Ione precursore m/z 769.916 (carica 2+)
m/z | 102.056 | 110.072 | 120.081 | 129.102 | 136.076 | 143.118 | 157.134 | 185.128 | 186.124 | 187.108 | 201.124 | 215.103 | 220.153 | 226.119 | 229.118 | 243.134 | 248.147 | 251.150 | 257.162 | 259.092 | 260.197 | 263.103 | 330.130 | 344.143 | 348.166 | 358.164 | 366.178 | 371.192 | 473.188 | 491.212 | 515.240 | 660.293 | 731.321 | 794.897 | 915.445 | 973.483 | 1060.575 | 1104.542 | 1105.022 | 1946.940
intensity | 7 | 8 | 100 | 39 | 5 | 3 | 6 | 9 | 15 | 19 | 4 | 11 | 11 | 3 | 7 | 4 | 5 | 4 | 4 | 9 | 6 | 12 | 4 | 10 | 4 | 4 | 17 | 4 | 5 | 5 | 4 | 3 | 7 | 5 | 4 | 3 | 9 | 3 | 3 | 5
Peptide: LDHLGAMLEEGILK, 90%
Molecular formula: C68H115N17O21S | Bonds covered: 4 of 13 | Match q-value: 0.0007 | Source protein: Glutamate-1-semialdehyde 2,1-aminomutase 2 (gsaB, P71084) | Taxon: Bacillus subtilis | Observed mass: 1537.817 Da | Residues the ladder does not order: L1-D2, G5-I12, L13-K14
Identified fragments: 260.197 is y2 | 1060.575 is y10 | 229.118 is b2 | 366.178 is b3 | 129.102 is y1-H2O | 348.166 is b3-H2O | 201.124 is a2 | 102.056 is immonium E | 110.072 is immonium H

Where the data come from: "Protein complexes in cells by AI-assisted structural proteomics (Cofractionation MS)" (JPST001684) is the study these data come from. In terms of species, the sample is from Bacillus subtilis subsp. subtilis str. 168. Sample details: strain: 168. The digest was prepared with trypsin. Mass spectrometer: Q Exactive.